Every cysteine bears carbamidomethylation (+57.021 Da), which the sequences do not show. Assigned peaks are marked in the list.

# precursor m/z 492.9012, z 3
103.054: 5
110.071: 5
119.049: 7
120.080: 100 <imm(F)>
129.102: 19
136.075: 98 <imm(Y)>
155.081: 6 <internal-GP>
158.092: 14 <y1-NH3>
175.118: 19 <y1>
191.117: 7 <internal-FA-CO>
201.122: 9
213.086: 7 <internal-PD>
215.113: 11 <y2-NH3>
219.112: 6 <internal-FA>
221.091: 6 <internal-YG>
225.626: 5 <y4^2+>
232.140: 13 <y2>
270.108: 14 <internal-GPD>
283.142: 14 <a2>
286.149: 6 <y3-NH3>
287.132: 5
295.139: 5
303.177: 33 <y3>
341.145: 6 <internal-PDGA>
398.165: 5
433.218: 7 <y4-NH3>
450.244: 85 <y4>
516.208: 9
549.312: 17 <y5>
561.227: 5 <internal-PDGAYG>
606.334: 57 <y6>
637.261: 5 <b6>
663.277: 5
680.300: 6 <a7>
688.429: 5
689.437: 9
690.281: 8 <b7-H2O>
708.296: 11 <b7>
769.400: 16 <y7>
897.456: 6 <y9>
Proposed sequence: FYGPDGAYGVFAGR [99%]
Molecular formula: C70H93N17O19; Mass error: -1.1 ppm; Explained intensity: 87%; Source protein: PGRMC1_2 (MEDL_12809, A0A8S3QME0); Protein positions: 100-113

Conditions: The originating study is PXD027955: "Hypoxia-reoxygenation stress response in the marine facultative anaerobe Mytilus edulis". The sample material stems from Mytilus edulis. Recorded for this sample: material: digestive gland mitochondria; extract: phosphoprotein enrichment; treatment: normoxic control. Enzyme used for proteolysis: trypsin. Recorded on Q Exactive.